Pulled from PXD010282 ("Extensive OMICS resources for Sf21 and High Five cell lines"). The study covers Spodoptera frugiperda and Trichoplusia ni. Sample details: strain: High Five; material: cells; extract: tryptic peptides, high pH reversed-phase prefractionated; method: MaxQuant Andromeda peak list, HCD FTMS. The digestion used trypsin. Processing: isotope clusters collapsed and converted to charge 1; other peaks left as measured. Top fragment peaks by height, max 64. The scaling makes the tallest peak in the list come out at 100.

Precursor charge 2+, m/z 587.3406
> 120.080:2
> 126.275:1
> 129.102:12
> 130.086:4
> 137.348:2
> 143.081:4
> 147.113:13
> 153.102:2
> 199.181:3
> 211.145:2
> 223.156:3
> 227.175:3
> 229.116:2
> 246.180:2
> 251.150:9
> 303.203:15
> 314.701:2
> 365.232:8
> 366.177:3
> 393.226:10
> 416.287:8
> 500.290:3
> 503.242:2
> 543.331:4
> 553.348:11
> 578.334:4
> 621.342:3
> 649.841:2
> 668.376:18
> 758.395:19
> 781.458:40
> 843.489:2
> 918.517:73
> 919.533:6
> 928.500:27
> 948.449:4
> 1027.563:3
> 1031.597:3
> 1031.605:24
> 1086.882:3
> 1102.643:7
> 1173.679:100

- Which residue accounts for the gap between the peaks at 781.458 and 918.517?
  gap=137.059; residue=histidine (H); residue mass=137.059

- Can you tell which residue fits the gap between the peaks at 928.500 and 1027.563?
  Between the peaks lies a gap of 99.063, matching valine (V), for which the residue mass is 99.068.

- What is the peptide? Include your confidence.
    AALHLDHLGVK (0.99)

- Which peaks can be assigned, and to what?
  - y1-H2O, 129.102
- y1-NH3, 130.086
- b2, 143.081
- y1, 147.113
- LH-CO internal, 223.156
- y2, 246.180
- LH internal, 251.150
- y3, 303.203
- a4, 365.232
- HLD internal, 366.177
- b4, 393.226
- y4, 416.287
- y5, 553.348
- parent-H2O²⁺, 578.334
- b6, 621.342
- y6, 668.376
- b7, 758.395
- y7, 781.458
- y8, 918.517
- b9, 928.500
- b10, 1027.563
- y9, 1031.597
- y10, 1102.643
- parent, 1173.679

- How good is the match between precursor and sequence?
  The theoretical m/z is 587.3406, which gives an error of 0.0 ppm.

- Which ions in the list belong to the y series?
  y1, y2, y3, y4, y5, y6, y7, y8, y9 and y10.

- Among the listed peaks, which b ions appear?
  b2, b4, b6, b7, b9 and b10.